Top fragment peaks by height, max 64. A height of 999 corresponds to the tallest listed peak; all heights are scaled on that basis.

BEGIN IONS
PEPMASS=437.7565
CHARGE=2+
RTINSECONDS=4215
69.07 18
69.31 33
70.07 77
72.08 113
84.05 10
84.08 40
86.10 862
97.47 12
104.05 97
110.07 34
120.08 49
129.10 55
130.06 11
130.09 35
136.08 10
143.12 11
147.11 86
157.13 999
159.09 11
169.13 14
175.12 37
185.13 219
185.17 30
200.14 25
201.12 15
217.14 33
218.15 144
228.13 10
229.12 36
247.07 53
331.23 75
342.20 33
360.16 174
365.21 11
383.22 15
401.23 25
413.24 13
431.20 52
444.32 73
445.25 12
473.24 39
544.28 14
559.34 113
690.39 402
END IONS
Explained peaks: {"y1": 147.11, "y2": 218.15, "y3": 331.23, "y4": 444.32, "y5": 559.34, "y6": 690.39, "b2": 185.13, "b4": 431.20, "b5": 544.28, "y1-H2O": 129.10, "y1-NH3": 130.09, "y2-H2O": 200.14, "y2-NH3": 201.12, "a2": 157.13, "internal DI": 229.12, "internal MD": 247.07, "internal DIL": 342.20, "internal IMD": 360.16, "internal DILA": 413.24, "internal IMDI": 473.24, "Imm-K-NH3": 84.08, "Imm-L/I": 86.10, "Imm-M": 104.05}
Hits:
1) AIMDILAK, probability 99%
PTMs: none
Chemical formula: C39H71N9O11S
Precursor mass error: -1.1 ppm
Share of listed intensity explained: 86%
Source protein: L-aspartate oxidase (EHO51_06215, A0A3G8M3X8)
Residues: 133-140

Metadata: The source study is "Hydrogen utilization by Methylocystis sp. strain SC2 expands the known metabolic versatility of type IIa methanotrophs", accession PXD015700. The sample under study is from Methylocystis hydrogenophila. Sample conditions: strain: SC2; material: cells. Proteolytic enzyme: trypsin. Measurements were performed with Q Exactive as the instrument.